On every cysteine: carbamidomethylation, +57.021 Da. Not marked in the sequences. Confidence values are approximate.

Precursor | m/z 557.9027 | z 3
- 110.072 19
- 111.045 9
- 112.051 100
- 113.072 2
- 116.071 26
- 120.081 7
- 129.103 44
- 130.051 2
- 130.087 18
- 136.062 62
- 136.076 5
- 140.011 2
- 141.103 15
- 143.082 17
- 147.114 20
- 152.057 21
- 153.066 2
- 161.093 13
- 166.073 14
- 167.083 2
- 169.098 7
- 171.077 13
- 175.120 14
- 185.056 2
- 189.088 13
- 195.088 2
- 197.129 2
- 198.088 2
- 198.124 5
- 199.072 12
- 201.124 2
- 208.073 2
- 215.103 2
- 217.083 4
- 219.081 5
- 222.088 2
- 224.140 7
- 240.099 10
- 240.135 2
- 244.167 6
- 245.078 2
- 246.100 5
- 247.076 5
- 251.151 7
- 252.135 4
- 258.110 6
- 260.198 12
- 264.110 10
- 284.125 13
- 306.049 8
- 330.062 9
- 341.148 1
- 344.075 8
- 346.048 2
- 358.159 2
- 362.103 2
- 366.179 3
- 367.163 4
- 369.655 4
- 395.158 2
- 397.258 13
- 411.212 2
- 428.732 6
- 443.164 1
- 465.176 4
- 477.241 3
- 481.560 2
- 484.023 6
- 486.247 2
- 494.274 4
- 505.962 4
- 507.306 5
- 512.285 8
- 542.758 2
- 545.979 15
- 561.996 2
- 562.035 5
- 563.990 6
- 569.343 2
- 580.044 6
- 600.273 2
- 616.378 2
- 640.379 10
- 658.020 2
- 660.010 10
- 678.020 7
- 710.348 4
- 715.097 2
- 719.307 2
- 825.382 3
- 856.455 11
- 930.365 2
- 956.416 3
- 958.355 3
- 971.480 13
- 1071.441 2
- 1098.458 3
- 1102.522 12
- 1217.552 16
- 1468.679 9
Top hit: STS(+79.97)VDMDSEKDHLK - 65%; or ST(+79.97)SVDMDSEKDHLK - 15%; or S(+79.97)TSVDMDSEKDHLK - 15%
Protein: HP domain-containing protein (A0A913YCW7)
Location: 460-473
Protein's organism: Exaiptasia diaphana
Neutral mass: 1670.686 Da
Interpreted peaks, taking the likeliest candidate: 110.072 [imm. H], 129.103 [y(1)-H2O], 130.087 [y(1)-NH3], 147.114 [y(1)], 161.093 [a(2)], 171.077 [b(2)-H2O], 189.088 [b(2)], 258.110 [b(3)-H3PO4], 260.198 [y(2)], 362.103 [internal-DMD], 366.179 [internal-DHL], 397.258 [y(3)], 428.732 [y(7)^2+], 477.241 [y(8)-H2O^2+], 486.247 [y(8)^2+], 494.274 [y(4)-H2O], 512.285 [y(4)], 542.758 [y(9)-H2O^2+], 600.273 [y(10)-H2O^2+], 640.379 [y(5)], 856.455 [y(7)], 971.480 [y(8)], 1102.522 [y(9)], 1217.552 [y(10)]

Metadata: The sample is from Exaiptasia diaphana. Experimental condition: material: whole anemones; extract: TiO2 phosphopeptide enrichment after high pH fractionation. The peptides result from digestion with trypsin. Where isotope peaks gave a fragment's charge, it was converted to its singly charged m/z.